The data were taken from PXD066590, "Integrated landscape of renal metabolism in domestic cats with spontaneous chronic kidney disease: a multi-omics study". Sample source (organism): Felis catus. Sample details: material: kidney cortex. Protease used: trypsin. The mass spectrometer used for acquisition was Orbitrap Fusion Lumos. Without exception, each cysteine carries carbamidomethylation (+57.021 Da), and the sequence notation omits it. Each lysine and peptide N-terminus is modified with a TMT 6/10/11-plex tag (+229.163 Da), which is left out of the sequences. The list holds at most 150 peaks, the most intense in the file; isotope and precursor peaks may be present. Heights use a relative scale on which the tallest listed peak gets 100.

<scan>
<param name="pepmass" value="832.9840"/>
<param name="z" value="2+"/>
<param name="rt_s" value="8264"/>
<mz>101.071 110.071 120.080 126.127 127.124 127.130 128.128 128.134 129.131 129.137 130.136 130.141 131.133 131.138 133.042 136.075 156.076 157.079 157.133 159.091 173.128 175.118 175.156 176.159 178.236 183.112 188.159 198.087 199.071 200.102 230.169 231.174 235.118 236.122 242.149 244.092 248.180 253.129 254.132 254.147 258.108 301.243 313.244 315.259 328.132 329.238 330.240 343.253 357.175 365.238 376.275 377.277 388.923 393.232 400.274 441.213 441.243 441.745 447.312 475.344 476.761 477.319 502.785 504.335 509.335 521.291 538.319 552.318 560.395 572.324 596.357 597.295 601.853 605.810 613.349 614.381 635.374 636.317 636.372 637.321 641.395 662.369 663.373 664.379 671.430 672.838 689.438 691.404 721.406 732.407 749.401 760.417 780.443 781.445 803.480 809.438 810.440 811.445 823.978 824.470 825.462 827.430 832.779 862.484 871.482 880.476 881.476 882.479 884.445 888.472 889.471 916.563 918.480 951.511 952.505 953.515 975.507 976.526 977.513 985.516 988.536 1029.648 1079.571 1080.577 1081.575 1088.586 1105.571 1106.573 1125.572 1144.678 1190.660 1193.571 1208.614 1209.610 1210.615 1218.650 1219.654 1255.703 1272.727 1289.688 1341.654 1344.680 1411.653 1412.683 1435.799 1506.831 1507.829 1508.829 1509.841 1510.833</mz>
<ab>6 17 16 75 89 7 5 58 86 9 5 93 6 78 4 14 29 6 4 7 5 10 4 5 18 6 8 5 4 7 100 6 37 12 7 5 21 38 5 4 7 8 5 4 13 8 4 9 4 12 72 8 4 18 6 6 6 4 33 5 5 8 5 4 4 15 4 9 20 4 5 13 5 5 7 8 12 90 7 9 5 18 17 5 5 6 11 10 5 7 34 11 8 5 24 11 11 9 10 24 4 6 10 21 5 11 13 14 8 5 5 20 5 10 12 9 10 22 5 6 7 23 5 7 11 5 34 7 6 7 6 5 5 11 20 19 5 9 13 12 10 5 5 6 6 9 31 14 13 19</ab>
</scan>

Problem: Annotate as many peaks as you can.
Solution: 376.275 y1 | 447.312 y2 | 560.395 y3 | 689.438 y4 | 803.480 y5 | 916.563 y6 | 1029.648 y7 | 1144.678 y8 | 1272.727 y9 | 393.232 b1 | 521.291 b2 | 636.317 b3 | 749.401 b4 | 862.484 b5 | 976.526 b6 | 1105.571 b7 | 1218.650 b8 | 1289.688 b9 | 671.430 y4-18 | 1255.703 y9-17 | 365.238 a1 | 721.406 a4 | 1190.660 a8 | 823.978 p-18^2 | 824.470 p-17^2 | 357.175 internal QDI | 101.071 imm Q | 136.075 imm Y | 230.169 cleaved tag | 126.127 reporter | 127.124 reporter | 127.130 reporter | 128.128 reporter | 128.134 reporter | 129.131 reporter | 129.137 reporter | 130.136 reporter | 130.141 reporter | 131.133 reporter | 131.138 reporter | 231.174 cleaved tag+i | 377.277 y1+i | 637.321 b3+i | 1106.573 b7+i | 1219.654 b8+i

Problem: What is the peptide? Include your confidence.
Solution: YQDILNEIAK, very high

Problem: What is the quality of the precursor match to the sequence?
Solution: That is an error of -1.0 ppm, since the calculated m/z is 832.9848.

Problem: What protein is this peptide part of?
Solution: IQ motif containing GTPase activating protein 2 (IQGAP2, A0ABI7Z515), residues 1441 to 1450.

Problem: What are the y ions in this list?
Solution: y1, y2, y3, y4, y5, y6, y7, y8 and y9.